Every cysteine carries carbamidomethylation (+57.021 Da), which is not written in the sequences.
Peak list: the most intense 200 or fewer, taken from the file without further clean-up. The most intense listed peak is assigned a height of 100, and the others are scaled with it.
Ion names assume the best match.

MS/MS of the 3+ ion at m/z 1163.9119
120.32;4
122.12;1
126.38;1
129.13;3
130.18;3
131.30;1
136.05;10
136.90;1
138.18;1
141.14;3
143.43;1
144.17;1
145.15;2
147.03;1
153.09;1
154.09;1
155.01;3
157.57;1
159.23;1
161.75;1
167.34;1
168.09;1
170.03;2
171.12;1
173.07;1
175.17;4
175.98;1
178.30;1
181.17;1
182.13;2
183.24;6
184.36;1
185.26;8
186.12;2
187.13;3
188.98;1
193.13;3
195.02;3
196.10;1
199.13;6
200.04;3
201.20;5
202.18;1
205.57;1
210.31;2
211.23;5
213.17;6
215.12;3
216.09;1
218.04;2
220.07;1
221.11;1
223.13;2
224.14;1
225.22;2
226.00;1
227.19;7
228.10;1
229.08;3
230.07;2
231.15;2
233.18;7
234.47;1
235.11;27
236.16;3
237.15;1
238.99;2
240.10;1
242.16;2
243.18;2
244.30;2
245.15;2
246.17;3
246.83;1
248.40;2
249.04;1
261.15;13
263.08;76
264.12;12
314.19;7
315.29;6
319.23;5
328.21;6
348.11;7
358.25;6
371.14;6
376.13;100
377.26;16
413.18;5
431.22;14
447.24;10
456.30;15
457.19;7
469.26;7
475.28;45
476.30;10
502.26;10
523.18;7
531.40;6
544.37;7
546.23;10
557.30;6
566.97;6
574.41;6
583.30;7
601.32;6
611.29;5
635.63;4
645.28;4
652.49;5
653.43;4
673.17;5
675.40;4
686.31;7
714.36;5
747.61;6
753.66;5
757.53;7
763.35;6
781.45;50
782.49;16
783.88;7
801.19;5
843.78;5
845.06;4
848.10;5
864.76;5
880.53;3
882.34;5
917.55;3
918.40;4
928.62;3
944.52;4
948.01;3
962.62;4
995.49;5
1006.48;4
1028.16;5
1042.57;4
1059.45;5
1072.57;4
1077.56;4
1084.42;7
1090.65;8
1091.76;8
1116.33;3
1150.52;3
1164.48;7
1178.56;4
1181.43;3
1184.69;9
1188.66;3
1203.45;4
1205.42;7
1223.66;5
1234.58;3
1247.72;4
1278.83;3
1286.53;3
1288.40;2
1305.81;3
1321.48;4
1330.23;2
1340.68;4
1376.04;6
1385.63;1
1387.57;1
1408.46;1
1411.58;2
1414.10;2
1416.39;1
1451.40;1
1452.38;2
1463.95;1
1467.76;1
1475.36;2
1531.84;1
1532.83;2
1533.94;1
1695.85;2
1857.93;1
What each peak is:
129.13  y1-H2O
136.05  Y immonium
235.11  a2
263.08  b2
319.23  y3
358.25  b3-H2O
376.13  b3
377.26  b3 isotope
447.24  a4
456.30  y4
475.28  b4
476.30  b4 isotope
546.23  y10++ or a5
574.41  b5
781.45  y7
782.49  y7 isotope
880.53  y8
1090.65  y10
1234.58  y23++
1857.93  y16
Suggested sequence: DFLVVPYSTPEGNAAAYYPETNPLVPLDHTAK
How sure: fairly confident, 90%
PTMs: none
Elemental formula: C161H237N37O50
Theoretical neutral mass: 3488.7140 Da
Precursor mass error: -0.0 ppm
Matched intensity: 42%
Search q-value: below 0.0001
Measured neutral mass: 3488.714 Da

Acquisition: Taxonomy: Mycolicibacterium smegmatis. Sample details: material: whole cells; medium: Middlebrook 7H9; time: mid-exponential phase (OD600 0.8); genotype: nagA deletion mutant. The proteins underwent trypsin digestion. Mass spectrometer used: Orbitrap Fusion. Fragments were measured at unit resolution, so match them within 0.5 m/z.